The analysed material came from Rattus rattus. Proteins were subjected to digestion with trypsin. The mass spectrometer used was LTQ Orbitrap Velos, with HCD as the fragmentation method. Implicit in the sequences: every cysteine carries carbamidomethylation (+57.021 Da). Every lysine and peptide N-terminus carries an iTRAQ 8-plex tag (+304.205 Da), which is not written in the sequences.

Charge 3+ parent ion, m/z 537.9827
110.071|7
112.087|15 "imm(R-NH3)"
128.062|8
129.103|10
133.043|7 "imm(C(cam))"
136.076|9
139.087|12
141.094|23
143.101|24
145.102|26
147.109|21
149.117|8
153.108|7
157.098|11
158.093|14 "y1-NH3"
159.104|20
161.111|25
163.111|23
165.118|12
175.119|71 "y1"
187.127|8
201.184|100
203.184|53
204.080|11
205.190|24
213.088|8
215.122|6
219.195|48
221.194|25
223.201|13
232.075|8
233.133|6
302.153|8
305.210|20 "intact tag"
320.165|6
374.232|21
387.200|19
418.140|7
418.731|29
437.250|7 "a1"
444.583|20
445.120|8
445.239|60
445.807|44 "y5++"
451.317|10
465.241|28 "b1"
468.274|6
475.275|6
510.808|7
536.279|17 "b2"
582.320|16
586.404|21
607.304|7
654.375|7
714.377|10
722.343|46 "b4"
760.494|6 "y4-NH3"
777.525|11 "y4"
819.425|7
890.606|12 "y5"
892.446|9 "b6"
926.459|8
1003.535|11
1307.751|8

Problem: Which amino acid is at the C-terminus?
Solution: Arginine, written R.

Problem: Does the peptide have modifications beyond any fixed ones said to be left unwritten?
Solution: No.

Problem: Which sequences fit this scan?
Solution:
1) CAADLGLKR [very high, 99%]